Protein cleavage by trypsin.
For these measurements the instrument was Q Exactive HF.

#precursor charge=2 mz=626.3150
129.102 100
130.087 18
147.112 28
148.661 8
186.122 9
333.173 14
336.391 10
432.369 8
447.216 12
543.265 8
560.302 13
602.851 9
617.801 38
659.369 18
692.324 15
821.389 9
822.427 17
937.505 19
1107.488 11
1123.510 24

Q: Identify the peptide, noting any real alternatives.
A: KGDEYVINGEK
ID confidence: near certain

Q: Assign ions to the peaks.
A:
- 129.102: y1-H2O
- 617.801: parent-NH3(2+)
- 147.112: y1
- 1123.510: y10
- 659.369: y6
- 130.087: y1-NH3
- 822.427: y7
- 692.324: b6
- 333.173: y3
- 560.302: y5
- 447.216: y4
- 186.122: b2
- 543.265: y5-NH3

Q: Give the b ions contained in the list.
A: b2 and b6.